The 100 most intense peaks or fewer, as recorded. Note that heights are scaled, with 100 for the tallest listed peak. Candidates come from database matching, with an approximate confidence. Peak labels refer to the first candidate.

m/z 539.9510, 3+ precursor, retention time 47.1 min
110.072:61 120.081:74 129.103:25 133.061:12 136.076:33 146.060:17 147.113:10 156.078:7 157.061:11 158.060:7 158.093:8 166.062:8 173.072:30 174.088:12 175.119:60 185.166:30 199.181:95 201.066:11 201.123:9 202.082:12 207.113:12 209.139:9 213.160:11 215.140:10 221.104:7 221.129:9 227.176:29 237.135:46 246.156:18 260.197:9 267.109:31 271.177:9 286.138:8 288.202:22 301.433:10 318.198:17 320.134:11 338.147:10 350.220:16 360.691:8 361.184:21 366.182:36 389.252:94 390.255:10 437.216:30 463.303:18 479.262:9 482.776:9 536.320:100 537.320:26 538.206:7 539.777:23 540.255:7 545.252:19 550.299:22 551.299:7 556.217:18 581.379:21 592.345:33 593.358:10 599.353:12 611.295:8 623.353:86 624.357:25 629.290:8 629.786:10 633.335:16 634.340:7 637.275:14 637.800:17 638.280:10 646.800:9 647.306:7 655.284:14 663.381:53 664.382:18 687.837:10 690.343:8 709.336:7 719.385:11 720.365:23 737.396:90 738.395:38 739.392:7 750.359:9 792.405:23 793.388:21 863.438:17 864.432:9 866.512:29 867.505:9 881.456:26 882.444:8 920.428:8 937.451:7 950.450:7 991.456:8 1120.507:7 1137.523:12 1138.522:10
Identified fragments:
* 110.072 = imm H
* 120.081 = imm F
* 158.093 = y1-17
* 174.088 = int NS-28
* 175.119 = y1
* 185.166 = int IV-28
* 199.181 = a2
* 202.082 = int NS
* 209.139 = int VH-28
* 213.160 = int IV
* 215.140 = int TI
* 227.176 = b2
* 237.135 = int VH
* 267.109 = int HE
* 271.177 = y2-17
* 288.202 = y2
* 320.134 = int HEA-18
* 338.147 = int HEA
* 350.220 = int IVH
* 360.691 = y6-17^2
* 389.252 = y3
* 390.255 = y3+i
* 437.216 = int VHEA
* 463.303 = b4
* 479.262 = int IVHE
* 536.320 = y4
* 537.320 = y4+i
* 556.217 = int HEAW(+31.99)
* 592.345 = b5
* 623.353 = y5
* 624.357 = y5+i
* 637.800 = y10-18^2
* 646.800 = y10^2
* 647.306 = y10^2+i
* 663.381 = b6
* 664.382 = b6+i
* 719.385 = y6-18
* 720.365 = y6-17
* 737.396 = y6
* 738.395 = y6+i
* 739.392 = y6+2i
* 863.438 = b7-18
* 881.456 = b7
* 937.451 = y7-18
* 1137.523 = y9-18
* 1138.522 = y9-18+i
Likeliest peptide: IIVHEAW(+31.99)NSFTIR [0.90]
PTMs: dioxidation on W7 | Elemental formula: C74H112N20O21 | Precursor error: +0.0 ppm | Cleavages seen: 11 of 12 | Source protein: pancreatic elastase II (ela2l, Q7SZ51) | Precursor neutral mass: 1616.831 Da | Order not shown by the fragments: none

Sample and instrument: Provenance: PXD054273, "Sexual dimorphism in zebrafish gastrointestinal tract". Origin (species): Danio rerio. The sample: material: gastrointestinal tract. The peptides come from proteins digested with trypsin. The instrument was Q Exactive HF, and the fragmentation method was HCD.